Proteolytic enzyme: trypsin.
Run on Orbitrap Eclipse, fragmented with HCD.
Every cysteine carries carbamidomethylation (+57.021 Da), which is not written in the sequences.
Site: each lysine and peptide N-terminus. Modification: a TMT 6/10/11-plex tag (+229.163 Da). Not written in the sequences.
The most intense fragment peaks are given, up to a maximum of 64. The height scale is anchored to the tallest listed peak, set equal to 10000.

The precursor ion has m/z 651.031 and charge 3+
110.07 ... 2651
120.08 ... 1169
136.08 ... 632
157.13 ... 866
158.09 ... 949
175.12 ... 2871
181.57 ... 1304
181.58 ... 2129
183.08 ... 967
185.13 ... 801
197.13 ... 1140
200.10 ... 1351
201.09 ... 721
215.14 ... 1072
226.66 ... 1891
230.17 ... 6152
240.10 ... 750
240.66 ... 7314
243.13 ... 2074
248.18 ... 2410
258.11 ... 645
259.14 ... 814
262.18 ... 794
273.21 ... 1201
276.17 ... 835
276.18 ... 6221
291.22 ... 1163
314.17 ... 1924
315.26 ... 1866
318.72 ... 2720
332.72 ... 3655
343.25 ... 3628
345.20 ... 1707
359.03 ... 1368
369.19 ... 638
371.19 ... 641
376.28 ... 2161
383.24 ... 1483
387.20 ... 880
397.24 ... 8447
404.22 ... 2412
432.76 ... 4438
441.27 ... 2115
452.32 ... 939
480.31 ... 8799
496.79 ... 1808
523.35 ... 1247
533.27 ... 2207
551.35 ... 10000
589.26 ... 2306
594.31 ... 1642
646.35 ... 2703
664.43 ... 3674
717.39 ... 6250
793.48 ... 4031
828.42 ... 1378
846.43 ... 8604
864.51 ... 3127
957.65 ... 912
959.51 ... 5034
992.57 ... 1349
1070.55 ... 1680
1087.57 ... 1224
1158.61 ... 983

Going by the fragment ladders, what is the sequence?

Taking the precursor at m/z 651.031 with its charge of 3+, we get a neutral mass of 1950.071 Da.

The y-ion series, read from the C-terminus, with a start of 19.018 (water plus a proton):
y1 175.12: +156.10 = R
y2 276.17: +101.05 = T
y3 404.22: +128.05 = Q
y4 533.27: +129.05 = E
y5 646.35: +113.08 = L/I
y6 717.39: +71.04 = A
y7 846.43: +129.04 = E
y8 959.51: +113.08 = L/I
y9 1087.57: +128.06 = Q
y10 1158.61: +71.04 = A
The gap from the last y ion to the whole peptide (MH+) is 792.47, which corresponds to a gap that this step does not resolve

We read the b series from the N-terminus, starting from a proton (1.007):
b1 343.25: +342.24 = L/I with the terminal +229.16
b2 480.31: +137.06 = H
b3 551.35: +71.04 = A
b4 664.43: +113.08 = L/I
b5 793.48: +129.05 = E
b6 864.51: +71.03 = A
b7 992.57: +128.06 = Q

Record: peptide IHALEAQIEALEQTR, matched; mass 1950.074 Da, calculated. Telling L from I takes more than these masses.

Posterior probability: 99%
Peak labels: Imm-H = 110.07, AL-CO internal = 157.13, y1-NH3 = 158.09, y1 = 175.12, EA-H2O internal = 183.08, AL internal = 185.13, AQ internal = 200.10, EA internal = 201.09, LE-CO internal = 215.14, cleaved tag = 230.17, EQ-H2O internal = 240.10, b2 2+ = 240.66, LE internal = 243.13, EQ internal = 258.11, y2-NH3 = 259.14, y2 = 276.17, b3 2+ = 276.18, ALE internal = 314.17, a1 = 315.26, b4 2+ = 332.72, b1 = 343.25, QIE internal = 371.19, y3-NH3 = 387.20, b5 2+ = 397.24, y3 = 404.22, b6 2+ = 432.76, a2 = 452.32, b2 = 480.31, b7 2+ = 496.79, a3 = 523.35, y4 = 533.27, b3 = 551.35, y5 = 646.35, b4 = 664.43, y6 = 717.39, b5 = 793.48, y7-H2O = 828.42, y7 = 846.43, b6 = 864.51, y8 = 959.51, b7 = 992.57, y9-NH3 = 1070.55, y9 = 1087.57, y10 = 1158.61